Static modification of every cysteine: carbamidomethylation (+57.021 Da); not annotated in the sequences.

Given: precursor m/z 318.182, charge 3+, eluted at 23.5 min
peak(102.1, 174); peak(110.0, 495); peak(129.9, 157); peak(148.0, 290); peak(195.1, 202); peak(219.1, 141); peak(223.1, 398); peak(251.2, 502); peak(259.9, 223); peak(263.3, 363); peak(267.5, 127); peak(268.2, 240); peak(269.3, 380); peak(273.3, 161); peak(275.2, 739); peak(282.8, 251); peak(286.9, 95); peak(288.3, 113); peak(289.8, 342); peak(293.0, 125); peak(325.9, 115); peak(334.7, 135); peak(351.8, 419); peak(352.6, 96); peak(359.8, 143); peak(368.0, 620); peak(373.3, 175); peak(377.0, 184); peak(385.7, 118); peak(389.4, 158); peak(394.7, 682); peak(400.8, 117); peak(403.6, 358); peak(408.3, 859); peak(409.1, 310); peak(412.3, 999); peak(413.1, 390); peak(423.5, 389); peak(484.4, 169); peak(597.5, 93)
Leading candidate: HIQRAKAE [very strong]
Modifications: none
Formula: C40H69N15O12
Theoretical neutral mass: 951.5250 Da
Intensity explained: 39%
Bond coverage: 5 of 7
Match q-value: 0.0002
Observed mass: 951.524 Da
Order not shown by the fragments: Q3-R4, A5-K6
Explained peaks: 148.0: y1; 219.1: y2; 351.8: y6²⁺; 408.3: y7²⁺; 251.2: b2; 268.2: b4²⁺; 368.0: b6²⁺; 403.6: b7²⁺; 269.3: b7³⁺; 223.1: a2; 110.0: immonium H

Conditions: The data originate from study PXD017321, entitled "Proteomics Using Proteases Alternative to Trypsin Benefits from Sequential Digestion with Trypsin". Sample source (organism): Schizosaccharomyces pombe OY26. Sample details: strain: oy26; material: whole cell lysate; extract: in-gel digest with GluC. Digested with Glu-C. Fragmentation: CID; instrument: LTQ Orbitrap Elite. Fragment masses are of low resolution, good to about 0.5 m/z.